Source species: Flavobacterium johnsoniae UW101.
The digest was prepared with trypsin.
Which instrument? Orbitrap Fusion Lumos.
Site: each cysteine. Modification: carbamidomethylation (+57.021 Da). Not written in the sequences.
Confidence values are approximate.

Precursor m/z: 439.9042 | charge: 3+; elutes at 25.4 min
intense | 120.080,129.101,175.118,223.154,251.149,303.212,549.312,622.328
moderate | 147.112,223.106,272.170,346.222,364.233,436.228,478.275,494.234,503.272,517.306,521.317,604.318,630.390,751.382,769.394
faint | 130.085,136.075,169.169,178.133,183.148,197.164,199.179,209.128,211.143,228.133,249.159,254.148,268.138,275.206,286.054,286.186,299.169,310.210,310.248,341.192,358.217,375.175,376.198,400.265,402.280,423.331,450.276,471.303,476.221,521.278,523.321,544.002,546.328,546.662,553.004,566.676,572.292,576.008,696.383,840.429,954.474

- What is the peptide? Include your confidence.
  HILNAFTW(diox)RK
Reliability: probable

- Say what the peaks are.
  y1 +K = 147.11; y2 +R = 303.21; y3 +W(diox) = 521.28; y4 +T = 622.33; y5 +F = 769.39; y6 +A = 840.43; y7 +N = 954.47; b2 +HI = 251.15; b3 +L = 364.23; b4 +N = 478.28; b5 +A = 549.31; b6 +F = 696.38; y1-H2O = 129.10; y1-NH3 = 130.09; y2-NH3 = 286.19; y3-H2O = 503.27; y4-H2O = 604.32; y5-H2O = 751.38; y5-H2O 2+ = 376.20; b3-H2O = 346.22; a2 = 223.15; a4 = 450.28; a5 = 521.32; internal LN = 228.13; internal LNA = 299.17; internal W(diox)R = 375.18; internal TW(diox)R = 476.22; immonium F = 120.08